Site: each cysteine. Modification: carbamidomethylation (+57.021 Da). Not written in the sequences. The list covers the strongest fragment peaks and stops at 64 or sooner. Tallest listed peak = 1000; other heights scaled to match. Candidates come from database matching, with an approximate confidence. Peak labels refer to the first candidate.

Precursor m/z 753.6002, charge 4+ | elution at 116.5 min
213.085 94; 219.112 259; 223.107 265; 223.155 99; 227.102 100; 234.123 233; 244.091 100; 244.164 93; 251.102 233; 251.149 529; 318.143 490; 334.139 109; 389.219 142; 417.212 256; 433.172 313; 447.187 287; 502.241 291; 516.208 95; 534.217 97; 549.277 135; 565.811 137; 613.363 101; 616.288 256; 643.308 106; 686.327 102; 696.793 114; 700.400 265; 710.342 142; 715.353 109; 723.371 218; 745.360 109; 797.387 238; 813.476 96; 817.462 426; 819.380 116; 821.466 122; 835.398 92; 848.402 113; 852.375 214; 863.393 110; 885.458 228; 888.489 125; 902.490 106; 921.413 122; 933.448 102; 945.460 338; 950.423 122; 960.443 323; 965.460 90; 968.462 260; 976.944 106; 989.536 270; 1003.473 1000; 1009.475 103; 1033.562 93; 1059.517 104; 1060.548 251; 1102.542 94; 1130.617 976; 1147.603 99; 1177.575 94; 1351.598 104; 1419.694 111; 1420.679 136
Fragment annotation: 549.277 [y5], 686.327 [y6], 1003.473 [y9], 502.241 [y9(2+)], 1102.542 [y10], 1419.694 [y13], 710.342 [y13(2+)], 976.944 [y18(2+)], 643.308 [b6], 797.387 [b8], 960.443 [b9], 1059.517 [b10], 318.143 [internal-PGY], 417.212 [internal-VPGY], 433.172 [internal-PGYD], 447.187 [internal-PGYE], 534.217 [internal-PGYDT]
Candidate: PVPGYEPGYVPGYDTPGYVPGYHGPGYR
Estimated confidence: fairly high
Could also be: n/a
PTMs: none | Theoretical neutral mass: 3010.3926 Da | Precursor mass error: -6.9 ppm | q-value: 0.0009 | From protein: Contactin-associated protein 1 (Cntnap1, O54991) | Position in protein: 1032-1059 | Species: Mus musculus | Observed mass: 3010.372 Da | Residues the ladder does not order: P1-E6, P7-G8, P11-T15, P16-Y18, P20-Y22, G24-R28

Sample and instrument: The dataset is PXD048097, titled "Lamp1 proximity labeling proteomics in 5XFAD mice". organism=Mus musculus. Sample details: treatment: proximity labeling with Lamp1 bait. Protease for the digest: trypsin. Instrument: Q Exactive, HCD.